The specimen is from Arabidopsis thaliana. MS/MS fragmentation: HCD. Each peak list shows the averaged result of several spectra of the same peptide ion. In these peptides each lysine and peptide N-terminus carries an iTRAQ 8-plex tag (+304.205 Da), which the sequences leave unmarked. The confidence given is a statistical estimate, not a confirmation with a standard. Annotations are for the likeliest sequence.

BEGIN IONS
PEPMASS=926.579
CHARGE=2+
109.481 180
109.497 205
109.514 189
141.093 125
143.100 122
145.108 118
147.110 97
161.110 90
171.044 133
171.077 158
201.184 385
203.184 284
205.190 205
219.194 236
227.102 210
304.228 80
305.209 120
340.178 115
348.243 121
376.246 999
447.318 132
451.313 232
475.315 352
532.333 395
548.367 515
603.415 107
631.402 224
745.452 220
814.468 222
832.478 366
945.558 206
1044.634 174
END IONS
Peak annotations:
| m/z | ion |
|---|---|
| 451.313 | y_1 +K |
| 548.367 | y_2 +P |
| 376.246 | b_1 +A |
| 475.315 | b_2 +V |
| 532.333 | b_3 +G |
| 631.402 | b_4 +V |
| 745.452 | b_5 +N |
| 832.478 | b_6 +S |
| 945.558 | b_7 +I |
| 1044.634 | b_8 +V |
| 814.468 | b_6-H2O |
| 447.318 | a_2 |
| 603.415 | a_4 |
| 305.209 | whole tag |
Candidates, best first:
#1 AVGVNSIVLFPK: 0.99
Chemical formula: C73[13C]14H146N20[15N]2O21 | Theoretical neutral mass: 1851.1443 Da | Share of listed intensity explained: 58% | Residues the ladder does not order: L9-F10